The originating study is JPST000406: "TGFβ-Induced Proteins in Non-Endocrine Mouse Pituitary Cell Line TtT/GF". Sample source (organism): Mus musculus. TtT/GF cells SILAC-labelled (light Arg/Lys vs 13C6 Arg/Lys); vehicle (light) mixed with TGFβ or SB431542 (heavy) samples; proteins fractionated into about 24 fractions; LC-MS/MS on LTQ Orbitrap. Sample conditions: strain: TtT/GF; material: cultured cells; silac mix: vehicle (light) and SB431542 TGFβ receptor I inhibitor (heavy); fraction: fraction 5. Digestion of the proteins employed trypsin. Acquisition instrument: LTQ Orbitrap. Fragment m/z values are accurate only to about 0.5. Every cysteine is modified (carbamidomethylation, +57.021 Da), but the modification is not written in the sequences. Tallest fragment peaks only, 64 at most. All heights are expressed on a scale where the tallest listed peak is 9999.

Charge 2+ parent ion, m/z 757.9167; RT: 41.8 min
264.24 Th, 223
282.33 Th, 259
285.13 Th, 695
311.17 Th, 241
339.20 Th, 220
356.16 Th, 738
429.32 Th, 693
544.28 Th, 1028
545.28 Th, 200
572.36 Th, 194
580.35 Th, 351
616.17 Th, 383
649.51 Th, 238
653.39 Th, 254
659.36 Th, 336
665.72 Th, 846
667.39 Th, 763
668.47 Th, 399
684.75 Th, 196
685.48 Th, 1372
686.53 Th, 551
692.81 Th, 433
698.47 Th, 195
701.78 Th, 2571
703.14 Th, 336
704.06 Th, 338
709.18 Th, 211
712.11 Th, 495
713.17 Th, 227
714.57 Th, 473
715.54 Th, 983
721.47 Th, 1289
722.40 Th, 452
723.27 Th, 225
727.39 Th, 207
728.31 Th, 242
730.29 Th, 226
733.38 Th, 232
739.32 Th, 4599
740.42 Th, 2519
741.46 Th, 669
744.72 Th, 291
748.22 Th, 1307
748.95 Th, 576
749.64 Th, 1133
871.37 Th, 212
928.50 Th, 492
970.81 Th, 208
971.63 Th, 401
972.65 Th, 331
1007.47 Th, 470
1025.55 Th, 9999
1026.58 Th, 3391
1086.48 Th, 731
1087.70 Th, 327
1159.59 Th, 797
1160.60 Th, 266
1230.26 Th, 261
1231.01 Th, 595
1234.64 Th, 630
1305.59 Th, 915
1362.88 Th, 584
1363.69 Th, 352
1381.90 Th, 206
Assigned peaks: 282.33 y2, 429.32 y3, 544.28 y4, 659.36 y5, 871.37 y7, 928.50 y8, 1025.55 y9, 1159.59 y10, 580.35 y10++, 665.72 y12++, 285.13 b3, 356.16 b4, 971.63 b10, 1086.48 b11, 1362.88 b13, 264.24 y2-H2O, 1007.47 y9-H2O, 339.20 b4-NH3, 739.32 b8-H2O, 748.95 prec-H2O++, 545.28 y4 M+1, 1026.58 y9 M+1, 1160.60 y10 M+1, 1363.69 b13 M+1
Leading candidate: ANVAK[+6.0201]PGLVDDFEK[+6.0201]
Confidence in the match: confident
PTMs: a heavy SILAC label on K5 and a heavy SILAC label on K14
Chemical formula: C55[13C]12H107N17O22
Mass error: +0.6 ppm
Intensity explained: 55%
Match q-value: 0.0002
Organism: Mus musculus
Neutral mass: 1513.819 Da
Residues the ladder does not order: A1-N2, L8-V9